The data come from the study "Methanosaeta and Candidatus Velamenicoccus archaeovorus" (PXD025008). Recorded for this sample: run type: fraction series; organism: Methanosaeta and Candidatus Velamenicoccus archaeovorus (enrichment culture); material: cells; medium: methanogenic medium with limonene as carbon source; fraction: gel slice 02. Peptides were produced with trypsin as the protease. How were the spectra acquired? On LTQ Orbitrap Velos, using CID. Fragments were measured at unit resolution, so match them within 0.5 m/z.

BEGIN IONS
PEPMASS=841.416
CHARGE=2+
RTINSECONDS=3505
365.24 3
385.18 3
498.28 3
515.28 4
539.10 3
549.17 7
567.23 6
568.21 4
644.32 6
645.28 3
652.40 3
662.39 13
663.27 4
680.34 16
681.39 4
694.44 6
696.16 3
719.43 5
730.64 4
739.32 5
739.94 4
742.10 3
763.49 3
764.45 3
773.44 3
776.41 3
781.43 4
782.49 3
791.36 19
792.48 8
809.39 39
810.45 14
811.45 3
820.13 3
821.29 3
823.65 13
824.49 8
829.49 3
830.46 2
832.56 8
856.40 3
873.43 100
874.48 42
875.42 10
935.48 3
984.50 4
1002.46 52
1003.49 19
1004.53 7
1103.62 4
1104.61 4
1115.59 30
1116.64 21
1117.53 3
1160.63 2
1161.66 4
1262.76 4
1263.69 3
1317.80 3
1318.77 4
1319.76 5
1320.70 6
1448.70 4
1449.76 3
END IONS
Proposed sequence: GFSAGFIEPGPSGLMSK (high)
Monoisotopic mass: 1680.8181 Da; Bonds covered: 9 of 16; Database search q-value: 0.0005; Measured neutral mass: 1680.817 Da; Order not fixed by the main ion series: G1-A4, P11-L14, S16-K17
Annotated peaks: 365.24 is y3, 549.17 is b6-H2O, 567.23 is b6, 652.40 is a7, 662.39 is b7-H2O, 680.34 is b7, 681.39 is b7 iso1, 719.43 is y7, 776.41 is y8, 781.43 is a8, 791.36 is b8-H2O, 792.48 is b8-H2O iso1, 809.39 is b8, 810.45 is b8 iso1, 832.56 is p-H2O++, 856.40 is y9-NH3, 873.43 is y9, 874.48 is y9 iso1, 935.48 is a10, 984.50 is y10-H2O, 1002.46 is y10, 1003.49 is y10 iso1, 1115.59 is y11, 1116.64 is y11 iso1, 1262.76 is y12, 1263.69 is y12 iso1, 1319.76 is y13, 1448.70 is b15, 1449.76 is b15 iso1